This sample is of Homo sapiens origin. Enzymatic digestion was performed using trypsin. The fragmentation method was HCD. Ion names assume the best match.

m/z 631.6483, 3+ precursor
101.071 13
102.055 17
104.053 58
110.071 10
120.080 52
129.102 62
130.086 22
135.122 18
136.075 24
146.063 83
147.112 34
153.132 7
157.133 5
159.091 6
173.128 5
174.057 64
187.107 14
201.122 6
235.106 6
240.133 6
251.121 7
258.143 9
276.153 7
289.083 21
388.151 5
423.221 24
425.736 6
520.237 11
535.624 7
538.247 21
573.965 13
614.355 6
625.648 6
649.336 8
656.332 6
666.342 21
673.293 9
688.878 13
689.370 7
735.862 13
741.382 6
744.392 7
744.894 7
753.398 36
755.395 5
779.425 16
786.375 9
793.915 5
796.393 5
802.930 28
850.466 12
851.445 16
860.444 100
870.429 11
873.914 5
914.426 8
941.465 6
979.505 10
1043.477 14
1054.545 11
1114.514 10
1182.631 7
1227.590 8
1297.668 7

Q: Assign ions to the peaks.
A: 860.444 = y14^2, 146.063 = a1, 174.057 = b1, 129.102 = y1-H2O, 104.053 = imm(M), 120.080 = imm(F), 753.398 = y12^2, 147.112 = y1, 802.930 = y13^2, 423.221 = y3, 130.086 = y1-NH3, 538.247 = y4, 289.083 = b2, 666.342 = y5, 102.055 = imm(E), 851.445 = y14-H2O^2, 779.425 = y6, 1043.477 = b8, 735.862 = b12^2, 688.878 = y11^2, 101.071 = imm(Q), 573.965 = y14^3, 850.466 = y7, 520.237 = y4-H2O, 1114.514 = b9, 979.505 = y8, 258.143 = y2-H2O, 786.375 = b6, 673.293 = b5, 1227.590 = b10, 914.426 = b7, 276.153 = y2, 744.894 = y12-H2O^2+i, 535.624 = y13^3, 744.392 = y12-H2O^2, 625.648 = parent-H2O^3, 425.736 = y7^2, 873.914 = b14^2, 388.151 = b3

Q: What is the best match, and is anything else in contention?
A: [Acetyl]-MDVERLQEALKDFEK
Estimated confidence: 99%